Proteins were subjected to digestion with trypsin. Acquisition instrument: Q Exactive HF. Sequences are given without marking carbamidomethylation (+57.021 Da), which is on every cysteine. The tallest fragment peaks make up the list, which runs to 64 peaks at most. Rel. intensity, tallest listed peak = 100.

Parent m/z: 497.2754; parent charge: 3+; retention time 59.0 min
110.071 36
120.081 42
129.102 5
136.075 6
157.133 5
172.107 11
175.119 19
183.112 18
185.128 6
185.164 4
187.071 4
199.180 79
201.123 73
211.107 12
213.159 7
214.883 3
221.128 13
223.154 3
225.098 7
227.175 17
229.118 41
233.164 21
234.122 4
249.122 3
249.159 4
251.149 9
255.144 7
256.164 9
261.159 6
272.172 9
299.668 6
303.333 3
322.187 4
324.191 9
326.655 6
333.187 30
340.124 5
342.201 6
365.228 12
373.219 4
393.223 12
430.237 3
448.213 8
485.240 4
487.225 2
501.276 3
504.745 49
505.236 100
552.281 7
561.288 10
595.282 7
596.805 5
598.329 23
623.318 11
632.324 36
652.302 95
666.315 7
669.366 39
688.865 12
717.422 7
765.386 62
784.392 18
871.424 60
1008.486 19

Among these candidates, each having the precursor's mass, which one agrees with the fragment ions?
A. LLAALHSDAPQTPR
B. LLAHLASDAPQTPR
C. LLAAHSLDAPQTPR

Result: A, LLAALHSDAPQTPR. Match counts for b and y ions: 16 for A, 13 for B and 13 for C.

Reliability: secure, 99%
Peaks accounted for: 199.180 (a2) | 871.424 (y8) | 504.745 (y9^2+) | 669.366 (y6) | 632.324 (y12^2+) | 110.071 (imm(H)) | 598.329 (y5) | 1008.486 (y9) | 175.119 (y1) | 784.392 (y7) | 227.175 (b2) | 393.223 (int AALH) | 688.865 (y13^2+) | 623.318 (y12-H2O^2+) | 561.288 (y10^2+) | 256.164 (int LAA) | 272.172 (y2) | 251.149 (int LH) | 225.098 (int HS) | 255.144 (y2-NH3) | 552.281 (y10-H2O^2+) | 185.128 (int LA) | 299.668 (y5^2+) | 596.805 (y11^2+) | 157.133 (int LA-CO) | 340.124 (int HSD) | 373.219 (y3) | 187.071 (int DA) | 322.187 (int ALH) | 501.276 (y4) | 223.154 (int LH-CO)